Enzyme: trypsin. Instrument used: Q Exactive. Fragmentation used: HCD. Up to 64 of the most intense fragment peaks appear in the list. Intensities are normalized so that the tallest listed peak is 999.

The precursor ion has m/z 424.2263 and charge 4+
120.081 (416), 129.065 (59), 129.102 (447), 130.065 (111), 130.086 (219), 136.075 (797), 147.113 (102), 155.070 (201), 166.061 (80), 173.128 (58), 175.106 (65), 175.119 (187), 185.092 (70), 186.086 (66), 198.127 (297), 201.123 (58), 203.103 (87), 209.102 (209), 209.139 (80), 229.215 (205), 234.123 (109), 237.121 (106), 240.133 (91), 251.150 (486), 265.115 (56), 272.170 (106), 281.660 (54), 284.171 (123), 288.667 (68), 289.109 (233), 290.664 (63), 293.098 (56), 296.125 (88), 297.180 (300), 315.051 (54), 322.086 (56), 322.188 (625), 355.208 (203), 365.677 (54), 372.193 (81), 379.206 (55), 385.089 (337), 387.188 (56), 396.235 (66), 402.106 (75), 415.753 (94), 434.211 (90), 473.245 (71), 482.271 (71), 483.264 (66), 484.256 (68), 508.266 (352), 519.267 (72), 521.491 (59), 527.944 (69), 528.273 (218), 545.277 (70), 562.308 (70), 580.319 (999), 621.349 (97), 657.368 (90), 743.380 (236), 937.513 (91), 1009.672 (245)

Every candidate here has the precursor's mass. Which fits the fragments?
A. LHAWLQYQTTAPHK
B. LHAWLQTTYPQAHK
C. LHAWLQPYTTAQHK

Answer: B

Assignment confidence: 99%
Ion assignments: 147.113 [y1]; 284.171 [y2]; 355.208 [y3]; 483.264 [y4]; 580.319 [y5]; 290.664 [y5^2+]; 743.380 [y6]; 372.193 [y6^2+]; 473.245 [y8^2+]; 251.150 [b2]; 322.188 [b3]; 508.266 [b4]; 621.349 [b5]; 129.102 [y1-H2O]; 130.086 [y1-NH3]; 528.273 [y9-H2O^2+]; 175.106 [internal-TT-CO]; 185.092 [internal-TT-H2O]; 203.103 [internal-TT]; 209.102 [internal-HA]; 434.211 [internal-PQAH]; 136.075 [Y immonium]